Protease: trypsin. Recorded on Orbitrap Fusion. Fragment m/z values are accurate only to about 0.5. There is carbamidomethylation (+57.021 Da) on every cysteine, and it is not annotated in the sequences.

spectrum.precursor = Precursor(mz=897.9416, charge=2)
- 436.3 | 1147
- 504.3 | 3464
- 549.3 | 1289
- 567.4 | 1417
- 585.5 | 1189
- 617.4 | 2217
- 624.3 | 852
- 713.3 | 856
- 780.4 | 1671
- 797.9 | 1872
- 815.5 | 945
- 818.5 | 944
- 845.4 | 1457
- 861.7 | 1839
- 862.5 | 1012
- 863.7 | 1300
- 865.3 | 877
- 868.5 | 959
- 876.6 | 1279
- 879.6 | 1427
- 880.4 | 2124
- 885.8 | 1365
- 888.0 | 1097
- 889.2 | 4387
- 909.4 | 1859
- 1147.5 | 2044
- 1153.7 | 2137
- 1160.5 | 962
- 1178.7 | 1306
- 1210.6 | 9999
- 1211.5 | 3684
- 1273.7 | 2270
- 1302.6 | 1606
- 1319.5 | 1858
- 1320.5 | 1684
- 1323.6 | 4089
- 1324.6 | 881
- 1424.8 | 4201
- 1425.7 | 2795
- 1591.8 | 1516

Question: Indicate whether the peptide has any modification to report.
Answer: Negative.

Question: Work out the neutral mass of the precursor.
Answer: Neutral mass = 2 × (m/z − 1.00728) = 1793.869 Da.

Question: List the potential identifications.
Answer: TVGLTIGDEEYIGQDGK
Confidence: 0.99
Other contenders: none found

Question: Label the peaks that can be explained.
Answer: 504.3 [y5]; 617.4 [y6]; 780.4 [y7]; 909.4 [y8]; 1153.7 [y10]; 1210.6 [y11]; 1323.6 [y12]; 1424.8 [y13]; 797.9 [y15++]; 585.5 [b6]; 1178.7 [b11]; 1591.8 [b15]; 567.4 [b6-H2O]; 624.3 [b7-H2O]; 868.5 [b9-H2O]; 1160.5 [b11-H2O]; 1273.7 [b12-H2O]; 889.2 [p-H2O++]; 1211.5 [y11 13C]; 1324.6 [y12 13C]; 1425.7 [y13 13C]